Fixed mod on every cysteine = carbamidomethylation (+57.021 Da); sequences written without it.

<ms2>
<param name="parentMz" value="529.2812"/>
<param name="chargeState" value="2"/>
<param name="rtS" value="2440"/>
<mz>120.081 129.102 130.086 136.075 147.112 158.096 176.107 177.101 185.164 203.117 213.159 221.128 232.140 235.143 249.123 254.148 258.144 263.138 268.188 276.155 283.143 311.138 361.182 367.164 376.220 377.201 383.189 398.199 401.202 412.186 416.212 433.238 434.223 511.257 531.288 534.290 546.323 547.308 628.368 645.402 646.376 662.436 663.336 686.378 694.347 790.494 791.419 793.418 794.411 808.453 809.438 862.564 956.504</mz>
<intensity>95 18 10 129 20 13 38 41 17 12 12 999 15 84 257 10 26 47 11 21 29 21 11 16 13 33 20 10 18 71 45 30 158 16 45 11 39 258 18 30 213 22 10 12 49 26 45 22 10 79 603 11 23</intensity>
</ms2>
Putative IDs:
* TFYVIGTQ(+0.98)K [confident, 99%]
Mods: deamidation on Q8; Formula: C50H76N10O15; Theoretical neutral mass: 1056.5492 Da; Precursor neutral mass: 1056.548 Da; Residues whose order the peaks leave open: none
Ions assigned: 221.13 -> a2 | 809.44 -> y7 | 547.31 -> y5 | 249.12 -> b2 | 646.38 -> y6 | 434.22 -> y4 | 136.08 -> immonium Y | 120.08 -> immonium F | 235.14 -> int YV-CO | 412.19 -> b3 | 263.14 -> int YV | 416.21 -> y4-H2O | 377.20 -> y3 | 283.14 -> int FY-CO | 258.14 -> y2-H2O | 956.50 -> y8 | 311.14 -> int FY | 276.16 -> y2 | 147.11 -> y1 | 129.10 -> y1-H2O | 401.20 -> int IGTQ(+0.98) | 628.37 -> y6-H2O | 185.16 -> int VI-CO | 511.26 -> b4 | 376.22 -> int YVI | 213.16 -> int VI | 130.09 -> y1-NH3

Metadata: The sample was taken from Homo sapiens. Proteins were proteolysed with trypsin. How were the ions fragmented? By HCD.